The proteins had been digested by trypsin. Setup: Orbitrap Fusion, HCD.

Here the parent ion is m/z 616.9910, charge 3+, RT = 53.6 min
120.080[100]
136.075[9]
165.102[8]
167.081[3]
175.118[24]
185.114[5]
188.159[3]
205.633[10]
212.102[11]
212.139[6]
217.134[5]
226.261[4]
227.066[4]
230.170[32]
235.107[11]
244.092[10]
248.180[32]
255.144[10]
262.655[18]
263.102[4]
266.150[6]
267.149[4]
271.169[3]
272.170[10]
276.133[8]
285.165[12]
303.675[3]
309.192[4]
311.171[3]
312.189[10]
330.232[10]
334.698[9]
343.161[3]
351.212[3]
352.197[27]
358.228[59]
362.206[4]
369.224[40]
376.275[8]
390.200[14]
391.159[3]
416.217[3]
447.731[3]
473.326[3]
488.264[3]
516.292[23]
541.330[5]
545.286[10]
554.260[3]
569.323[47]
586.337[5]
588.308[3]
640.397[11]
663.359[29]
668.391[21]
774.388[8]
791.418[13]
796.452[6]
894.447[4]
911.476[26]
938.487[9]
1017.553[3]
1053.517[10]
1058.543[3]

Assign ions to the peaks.
120.080 is immonium F, 175.118 is y1, 185.114 is y3²⁺, 212.102 is PN internal, 230.170 is tag ion, 235.107 is DF-CO internal, 244.092 is QD internal, 255.144 is y2-NH3, 263.102 is DF internal, 272.170 is y2, 276.133 is FQ internal, 311.171 is PNV internal, 330.232 is a1, 343.161 is VQD internal, 351.212 is y3-H2O, 352.197 is y3-NH3, 358.228 is b1, 369.224 is y3, 391.159 is QDF internal, 516.292 is y4, 541.330 is a3, 569.323 is b3, 640.397 is a4, 663.359 is y5, 668.391 is b4, 774.388 is y6-NH3, 791.418 is y6, 796.452 is b5, 894.447 is b6-NH3, 911.476 is b6, 938.487 is y7, 1053.517 is y8, 1058.543 is b7

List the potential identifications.
[+229.1629]-QPNVQDFQFFPPR
Posterior probability: 0.99
Other candidates: none found

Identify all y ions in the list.
y1, y2, y3, y4, y5, y6, y7 and y8.

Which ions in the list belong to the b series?
b1, b3, b4, b5, b6 and b7.